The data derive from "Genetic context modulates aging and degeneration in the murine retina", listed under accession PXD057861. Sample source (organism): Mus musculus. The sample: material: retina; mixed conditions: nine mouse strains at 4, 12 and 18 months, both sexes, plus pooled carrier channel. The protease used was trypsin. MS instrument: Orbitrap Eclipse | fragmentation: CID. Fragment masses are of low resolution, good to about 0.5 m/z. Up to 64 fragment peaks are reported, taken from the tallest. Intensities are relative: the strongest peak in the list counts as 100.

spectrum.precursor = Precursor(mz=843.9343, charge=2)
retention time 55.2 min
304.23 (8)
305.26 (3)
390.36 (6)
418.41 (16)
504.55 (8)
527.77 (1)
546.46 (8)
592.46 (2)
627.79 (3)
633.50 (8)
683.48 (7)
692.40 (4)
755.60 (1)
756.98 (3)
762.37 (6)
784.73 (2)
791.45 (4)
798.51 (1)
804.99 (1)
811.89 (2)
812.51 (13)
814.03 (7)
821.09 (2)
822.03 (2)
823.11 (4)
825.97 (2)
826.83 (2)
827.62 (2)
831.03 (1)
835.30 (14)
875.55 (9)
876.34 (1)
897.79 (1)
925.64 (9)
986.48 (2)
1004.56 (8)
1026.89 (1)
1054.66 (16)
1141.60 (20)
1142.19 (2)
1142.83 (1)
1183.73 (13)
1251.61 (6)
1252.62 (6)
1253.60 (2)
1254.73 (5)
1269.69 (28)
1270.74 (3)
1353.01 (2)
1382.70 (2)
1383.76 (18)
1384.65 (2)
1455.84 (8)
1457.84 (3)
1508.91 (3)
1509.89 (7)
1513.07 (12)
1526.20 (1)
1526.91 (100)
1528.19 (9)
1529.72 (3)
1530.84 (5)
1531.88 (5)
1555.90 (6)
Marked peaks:
  304.23 y2
  633.50 y5
  762.37 y6
  875.55 y7
  1004.56 y8
  1141.60 y9
  1269.69 y10
  418.41 b1
  546.46 b2
  683.48 b3
  812.51 b4
  925.64 b5
  1054.66 b6
  1183.73 b7
  592.46 b7++
  1254.73 b8
  1383.76 b9
  756.98 b10++
  1251.61 y10-H2O
  1252.62 y10-NH3
  390.36 a1
  835.30 parent-H2O++
  1253.60 y10-NH3 iso1
  1270.74 y10 iso1
  1384.65 b9 iso1
Interpretation: [+304.2071]-IQHELEEAEER - possible; else [+304.2071]-LQHELEEAEER - possible
The I/L forms fit the peaks equally well.
Precursor neutral mass: 1685.854 Da